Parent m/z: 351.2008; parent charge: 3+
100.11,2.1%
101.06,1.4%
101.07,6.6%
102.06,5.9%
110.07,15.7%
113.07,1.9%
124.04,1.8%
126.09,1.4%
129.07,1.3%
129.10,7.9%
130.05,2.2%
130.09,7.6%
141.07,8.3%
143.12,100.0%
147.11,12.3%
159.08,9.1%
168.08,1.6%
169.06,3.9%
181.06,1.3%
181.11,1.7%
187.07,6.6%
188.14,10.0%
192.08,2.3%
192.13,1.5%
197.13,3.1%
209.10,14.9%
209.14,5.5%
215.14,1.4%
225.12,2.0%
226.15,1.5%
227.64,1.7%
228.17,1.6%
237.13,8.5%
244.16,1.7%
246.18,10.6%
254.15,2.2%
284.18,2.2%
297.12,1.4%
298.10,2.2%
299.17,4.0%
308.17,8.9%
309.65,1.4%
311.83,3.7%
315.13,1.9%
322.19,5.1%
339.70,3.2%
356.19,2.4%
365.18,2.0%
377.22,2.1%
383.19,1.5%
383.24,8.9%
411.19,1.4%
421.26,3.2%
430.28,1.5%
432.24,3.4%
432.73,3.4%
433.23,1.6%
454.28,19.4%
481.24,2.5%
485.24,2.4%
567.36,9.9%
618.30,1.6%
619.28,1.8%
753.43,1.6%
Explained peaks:
- 143.12: a1
- 454.28: y4
- 110.07: imm(H)
- 209.10: internal AH
- 147.11: y1
- 246.18: y2
- 567.36: y5
- 159.08: internal GE-CO
- 308.17: internal AHV
- 383.24: y3
- 237.13: internal HV
- 129.10: y1-H2O
- 130.09: y1-NH3
- 101.07: imm(Q)
- 187.07: internal GE
- 102.06: imm(E)
- 209.14: internal HV-CO
- 322.19: internal IAH
- 299.17: b2
- 169.06: internal GE-H2O
- 432.73: y8-NH3^2
- 432.24: y8-H2O^2
- 421.26: internal IAHV
- 339.70: y6-H2O^2
- 485.24: b4
- 356.19: b3
- 284.18: y5^2
- 377.22: y7^2
- 315.13: internal QGE
- 181.11: internal AH-CO
- 227.64: y4^2
- 753.43: y7
- 228.17: y2-H2O
- 192.13: y3^2
- 297.12: internal QGE-H2O
Best hit: (cam)-LQGEIAHVK, medium
Measured neutral mass: 1050.581 Da

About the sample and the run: Taxonomy: Homo sapiens. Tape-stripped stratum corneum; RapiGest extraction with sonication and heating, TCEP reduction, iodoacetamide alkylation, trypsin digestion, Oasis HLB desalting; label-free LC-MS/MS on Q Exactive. The sample: material: skin stratum corneum (tape strip); clinical group: normal skin. The digest was prepared with trypsin. Which instrument and fragmentation? Q Exactive and HCD.